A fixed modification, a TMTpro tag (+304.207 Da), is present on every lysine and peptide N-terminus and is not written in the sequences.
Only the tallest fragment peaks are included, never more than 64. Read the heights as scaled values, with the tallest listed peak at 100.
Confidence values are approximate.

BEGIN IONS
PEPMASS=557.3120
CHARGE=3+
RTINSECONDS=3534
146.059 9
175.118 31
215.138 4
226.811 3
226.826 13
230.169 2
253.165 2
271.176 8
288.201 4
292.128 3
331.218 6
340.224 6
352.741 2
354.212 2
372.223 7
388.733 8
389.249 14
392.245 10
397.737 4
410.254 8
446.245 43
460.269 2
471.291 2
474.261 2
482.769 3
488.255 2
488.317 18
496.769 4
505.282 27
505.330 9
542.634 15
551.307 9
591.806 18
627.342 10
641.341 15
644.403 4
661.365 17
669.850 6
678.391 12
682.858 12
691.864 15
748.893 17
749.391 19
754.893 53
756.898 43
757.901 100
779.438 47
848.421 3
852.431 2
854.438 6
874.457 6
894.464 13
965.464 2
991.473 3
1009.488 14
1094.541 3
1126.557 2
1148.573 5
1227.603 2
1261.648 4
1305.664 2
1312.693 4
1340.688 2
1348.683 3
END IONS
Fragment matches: 175.12 -> y1; 215.14 -> internal TL; 271.18 -> y2-NH3; 288.20 -> y2; 292.13 -> internal TW[+3.9949]; 331.22 -> b3^2+; 372.22 -> y3-NH3; 388.73 -> b4^2+; 389.25 -> y3; 392.25 -> b1; 446.25 -> b5^2+; 471.29 -> y4-NH3; 488.26 -> b6-NH3^2+; 488.32 -> y4; 496.77 -> b6^2+; 505.33 -> b2; 551.31 -> prec-H2O^3+; 591.81 -> b7^2+; 641.34 -> b8^2+; 644.40 -> b3-NH3; 661.37 -> y5-NH3; 678.39 -> y5; 682.86 -> b9-H2O^2+; 691.86 -> b9^2+; 779.44 -> y6; 874.46 -> b5-NH3; 894.46 -> y7; 991.47 -> y8-H2O; 1009.49 -> y8; 1148.57 -> y9-NH3; 1261.65 -> y10-NH3
Suggested sequence: SLRDDTW[+3.9949]VTLR - high
Molecular formula: C66[13C]7H121N19[15N]2O23
Theoretical neutral mass: 1668.9120 Da
Precursor mass error: +1.3 ppm
Bonds covered: 10 of 10
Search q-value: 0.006

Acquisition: The digest was prepared with trypsin. Acquisition was done on Orbitrap Fusion Lumos.